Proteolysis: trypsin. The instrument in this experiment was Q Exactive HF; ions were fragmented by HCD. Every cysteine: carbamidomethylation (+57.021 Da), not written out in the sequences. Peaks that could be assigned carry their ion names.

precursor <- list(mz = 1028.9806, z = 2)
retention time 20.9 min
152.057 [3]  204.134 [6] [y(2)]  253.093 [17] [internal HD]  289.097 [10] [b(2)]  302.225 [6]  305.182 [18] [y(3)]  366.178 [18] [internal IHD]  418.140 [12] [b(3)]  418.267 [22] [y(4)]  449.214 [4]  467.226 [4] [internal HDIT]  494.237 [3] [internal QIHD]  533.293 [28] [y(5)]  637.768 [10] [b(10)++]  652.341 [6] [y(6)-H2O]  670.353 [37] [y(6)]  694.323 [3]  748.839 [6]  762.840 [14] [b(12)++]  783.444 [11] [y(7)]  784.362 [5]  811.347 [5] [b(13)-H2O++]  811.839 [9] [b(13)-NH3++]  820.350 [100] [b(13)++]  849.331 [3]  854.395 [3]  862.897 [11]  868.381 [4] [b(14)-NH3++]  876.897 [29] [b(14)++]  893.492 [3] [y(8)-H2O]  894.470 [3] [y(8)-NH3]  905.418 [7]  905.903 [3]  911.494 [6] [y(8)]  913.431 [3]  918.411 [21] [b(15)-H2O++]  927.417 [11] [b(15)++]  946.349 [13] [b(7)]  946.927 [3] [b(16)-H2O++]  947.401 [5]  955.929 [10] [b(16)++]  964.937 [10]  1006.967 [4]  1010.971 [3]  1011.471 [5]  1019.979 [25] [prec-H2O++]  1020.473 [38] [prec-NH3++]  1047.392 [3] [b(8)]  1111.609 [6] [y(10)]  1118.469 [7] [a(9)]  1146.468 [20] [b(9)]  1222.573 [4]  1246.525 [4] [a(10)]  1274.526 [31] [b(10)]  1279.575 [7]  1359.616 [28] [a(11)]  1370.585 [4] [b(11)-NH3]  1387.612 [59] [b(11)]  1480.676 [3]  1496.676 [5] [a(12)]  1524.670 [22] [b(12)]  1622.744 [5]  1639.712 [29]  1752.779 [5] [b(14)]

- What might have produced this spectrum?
  CQEPCRDTVQIHDITGK (very high)

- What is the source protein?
  Fibrinogen gamma chain (FGG, A0A452RFM3, Ursus americanus), residues 161 to 177.

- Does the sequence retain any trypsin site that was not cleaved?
  Uncut after R6; total 1.